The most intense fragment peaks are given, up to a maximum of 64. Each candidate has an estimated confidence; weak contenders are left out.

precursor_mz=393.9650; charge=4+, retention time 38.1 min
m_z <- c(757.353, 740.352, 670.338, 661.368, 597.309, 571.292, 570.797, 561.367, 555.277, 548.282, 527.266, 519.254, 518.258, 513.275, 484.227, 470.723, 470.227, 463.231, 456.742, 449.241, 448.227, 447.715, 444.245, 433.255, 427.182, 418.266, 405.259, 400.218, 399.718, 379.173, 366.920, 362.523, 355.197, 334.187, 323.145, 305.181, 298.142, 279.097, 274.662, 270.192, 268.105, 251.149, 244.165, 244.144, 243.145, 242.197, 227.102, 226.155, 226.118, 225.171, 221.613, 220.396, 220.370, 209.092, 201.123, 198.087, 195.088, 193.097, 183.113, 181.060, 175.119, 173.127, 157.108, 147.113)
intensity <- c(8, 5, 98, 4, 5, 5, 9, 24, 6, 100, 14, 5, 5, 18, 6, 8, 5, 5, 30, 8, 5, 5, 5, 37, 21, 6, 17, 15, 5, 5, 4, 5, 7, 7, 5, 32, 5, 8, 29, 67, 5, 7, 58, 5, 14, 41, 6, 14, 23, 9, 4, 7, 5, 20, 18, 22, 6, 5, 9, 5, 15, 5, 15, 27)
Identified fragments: y1 at 147.11, y2 at 244.17, y4 at 444.25, y6 at 670.34, y7²⁺ at 399.72, y8²⁺ at 456.74, y10²⁺ at 570.80, b2 at 270.19, b3 at 433.26, b4 at 548.28, b5 at 661.37, b8³⁺ at 334.19, y2-H2O at 226.16, y3-H2O at 355.20, y5-H2O at 555.28, y8-NH3²⁺ at 448.23, a2 at 242.20, a3 at 405.26, int. PE-H2O at 209.09, int. PE at 227.10, int. NK at 243.15, int. YD at 279.10, int. PEA at 298.14, int. PEAE at 427.18
Putative IDs:
* RIYDLNKPEAEPK [99%]
Formula: C70H113N19O22
Mass error: +0.1 ppm
Protein: Serine-threonine kinase receptor-associated protein (STRAP, Q9Y3F4)
Position in protein: 125-137
Organism: Homo sapiens
Neutral mass: 1571.831 Da
Order taken from the database: R1-I2, A10-E11

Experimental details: The specimen is from Homo sapiens. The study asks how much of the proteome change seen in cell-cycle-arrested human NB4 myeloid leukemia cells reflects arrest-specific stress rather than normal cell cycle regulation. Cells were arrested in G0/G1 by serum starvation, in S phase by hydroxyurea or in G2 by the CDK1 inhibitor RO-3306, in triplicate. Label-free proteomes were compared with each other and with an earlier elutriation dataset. Conditions of this sample: strain: NB4; material: cells; medium: RPMI-1640; method: label-free nanoLC-MS/MS, Q Exactive, Top10 HCD. Dissociation method: HCD.